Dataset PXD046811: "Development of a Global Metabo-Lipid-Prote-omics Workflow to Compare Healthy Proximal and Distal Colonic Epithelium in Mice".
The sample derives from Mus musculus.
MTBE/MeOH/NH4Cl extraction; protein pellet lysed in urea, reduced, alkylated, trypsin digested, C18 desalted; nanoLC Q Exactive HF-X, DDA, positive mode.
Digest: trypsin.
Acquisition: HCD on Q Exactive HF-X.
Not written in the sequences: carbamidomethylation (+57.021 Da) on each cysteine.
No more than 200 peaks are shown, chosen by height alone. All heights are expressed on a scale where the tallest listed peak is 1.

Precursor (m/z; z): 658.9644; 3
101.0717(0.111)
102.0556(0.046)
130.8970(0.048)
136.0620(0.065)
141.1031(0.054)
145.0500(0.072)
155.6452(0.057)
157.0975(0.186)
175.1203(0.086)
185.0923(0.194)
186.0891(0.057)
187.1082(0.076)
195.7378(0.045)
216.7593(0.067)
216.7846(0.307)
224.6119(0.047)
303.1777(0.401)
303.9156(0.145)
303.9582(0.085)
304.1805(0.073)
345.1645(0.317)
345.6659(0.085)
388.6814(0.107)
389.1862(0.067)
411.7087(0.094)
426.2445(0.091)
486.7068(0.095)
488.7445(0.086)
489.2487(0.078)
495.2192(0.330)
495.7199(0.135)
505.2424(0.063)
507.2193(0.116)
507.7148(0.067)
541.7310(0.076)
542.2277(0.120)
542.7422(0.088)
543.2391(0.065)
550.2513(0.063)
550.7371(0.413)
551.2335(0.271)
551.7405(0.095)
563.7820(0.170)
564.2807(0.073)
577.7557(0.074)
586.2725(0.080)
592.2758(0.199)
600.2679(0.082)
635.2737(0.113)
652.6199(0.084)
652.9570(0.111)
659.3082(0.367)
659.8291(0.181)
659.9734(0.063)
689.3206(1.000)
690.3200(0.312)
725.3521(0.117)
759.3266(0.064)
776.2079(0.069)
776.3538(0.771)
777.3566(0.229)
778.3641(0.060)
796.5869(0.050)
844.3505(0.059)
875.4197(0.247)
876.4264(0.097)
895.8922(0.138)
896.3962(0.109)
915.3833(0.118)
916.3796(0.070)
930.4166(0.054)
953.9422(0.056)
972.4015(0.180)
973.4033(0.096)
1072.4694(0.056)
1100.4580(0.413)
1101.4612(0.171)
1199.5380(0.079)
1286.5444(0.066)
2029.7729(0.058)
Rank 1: SPSGERDDAGQVSPSSDQR
Certainty: 0.99
Modified residues: none
Molecular formula: C76H123N27O35
Monoisotopic mass: 1973.8675 Da
Error: +2.0 ppm
Intensity explained: 68%
Backbone bonds with an ion: 11 of 18
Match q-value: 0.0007
Protein match: Synemin (Synm, Q70IV5)
Measured neutral mass: 1973.871 Da
Cleavage: one end was not made by the enzyme
Assignments:
101.0717: immonium Q
102.0556: immonium E
157.0975: a2
175.1203: y1
185.0923: b2
186.0891: int(GQ)
187.1082: int(VS)
303.1777: y2
304.1805: y2 M+1
345.1645: y6++
345.6659: y6++ M+1
388.6814: y7++
389.1862: y7++ M+1
486.7068: b10++
505.2424: y4
541.7310: b11-H2O++
542.2277: b11-NH3++
550.7371: b11++
551.2335: b11++ M+1
551.7405: b11++ M+2
592.2758: y5
600.2679: b12++
635.2737: b13-NH3++
652.9570: p-H2O+++
689.3206: y6
690.3200: y6 M+1
759.3266: y7-NH3
776.3538: y7
777.3566: y7 M+1
778.3641: y7 M+2
844.3505: b8
875.4197: y8
876.4264: y8 M+1
895.8922: y17++
896.3962: y17++ M+1
915.3833: b9
916.3796: b9 M+1
972.4015: b10
973.4033: b10 M+1
1072.4694: a11
1100.4580: b11
1101.4612: b11 M+1
1199.5380: b12
1286.5444: b13